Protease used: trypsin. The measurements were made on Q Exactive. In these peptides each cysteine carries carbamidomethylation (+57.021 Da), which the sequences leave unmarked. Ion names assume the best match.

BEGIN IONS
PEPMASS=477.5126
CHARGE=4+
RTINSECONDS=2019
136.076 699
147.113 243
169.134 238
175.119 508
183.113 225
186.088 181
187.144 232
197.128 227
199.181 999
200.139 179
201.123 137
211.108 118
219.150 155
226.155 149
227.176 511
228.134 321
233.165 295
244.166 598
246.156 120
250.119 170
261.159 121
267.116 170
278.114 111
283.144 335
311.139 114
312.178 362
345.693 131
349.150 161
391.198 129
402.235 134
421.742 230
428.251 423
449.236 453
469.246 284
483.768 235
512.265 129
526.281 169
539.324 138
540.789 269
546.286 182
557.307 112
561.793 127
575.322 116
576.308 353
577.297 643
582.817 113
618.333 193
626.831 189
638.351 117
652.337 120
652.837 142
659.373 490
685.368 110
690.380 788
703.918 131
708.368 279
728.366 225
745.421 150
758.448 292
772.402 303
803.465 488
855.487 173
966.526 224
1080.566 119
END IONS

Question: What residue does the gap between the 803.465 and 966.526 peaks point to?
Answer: The match is tyrosine (Y): gap 163.061, residue mass 163.063.

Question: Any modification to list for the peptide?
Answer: No, none.

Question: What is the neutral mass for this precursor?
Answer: 1906.021 Da; that is (m/z − 1.00728) times 4.

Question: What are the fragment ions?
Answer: 136.08: immonium Y; 175.12: y1; 186.09: AN internal; 199.18: a2; 200.14: LN-CO internal; 227.18: b2; 228.13: LN internal; 250.12: NY-CO internal; 278.11: NY internal; 312.18: y2; 345.69: y5²⁺; 349.15: ANY internal; 391.20: NYL internal; 402.24: y6²⁺; 449.24: y3; 483.77: y7²⁺; 540.79: y8²⁺; 576.31: y9²⁺; 577.30: y4; 626.83: y10²⁺; 638.35: b6-NH3; 690.38: y5; 803.47: y6; 966.53: y7; 1080.57: y8

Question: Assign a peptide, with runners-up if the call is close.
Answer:
#1 LLLNNSTANYLLQHHR (almost certain)

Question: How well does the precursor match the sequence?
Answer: Calculated m/z: 477.5116; error: +2.1 ppm.

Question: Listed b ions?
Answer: b2.

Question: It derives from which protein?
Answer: Importin-beta N-terminal domain-containing protein (TGGT1_222380, A0A125YMQ8), residues 699 to 714.